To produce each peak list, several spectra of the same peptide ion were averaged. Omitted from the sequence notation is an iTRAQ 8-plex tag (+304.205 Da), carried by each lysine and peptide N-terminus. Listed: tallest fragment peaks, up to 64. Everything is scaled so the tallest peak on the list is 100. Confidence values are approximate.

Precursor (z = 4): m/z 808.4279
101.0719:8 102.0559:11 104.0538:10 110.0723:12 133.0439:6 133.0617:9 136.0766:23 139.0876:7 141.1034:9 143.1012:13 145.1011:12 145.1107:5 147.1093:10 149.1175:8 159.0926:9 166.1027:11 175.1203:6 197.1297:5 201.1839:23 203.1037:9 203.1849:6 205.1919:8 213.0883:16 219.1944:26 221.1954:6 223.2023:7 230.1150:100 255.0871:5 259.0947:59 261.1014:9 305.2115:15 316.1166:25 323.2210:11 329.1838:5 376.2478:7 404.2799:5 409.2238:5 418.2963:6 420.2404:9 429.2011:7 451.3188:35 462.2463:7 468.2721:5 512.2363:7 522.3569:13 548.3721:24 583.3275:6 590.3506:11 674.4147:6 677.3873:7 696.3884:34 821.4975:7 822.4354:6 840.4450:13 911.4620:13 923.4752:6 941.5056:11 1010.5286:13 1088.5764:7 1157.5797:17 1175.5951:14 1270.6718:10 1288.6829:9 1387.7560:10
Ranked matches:
- FMQEAVPEGTGAM[Oxidation]AAIIGLDDASIAK	toss-up, 60%
- something unlisted	toss-up, 40%
Marked peaks: {"y(1)": 451.3188, "y(2)": 522.3569, "b(2)": 583.3275, "b(5)": 911.4620, "b(6)": 1010.5286, "Q immonium": 101.0719, "E immonium": 102.0559, "M immonium": 104.0538, "cleaved tag": 305.2115}

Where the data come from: Sample organism: Escherichia coli. The method of fragmentation was HCD.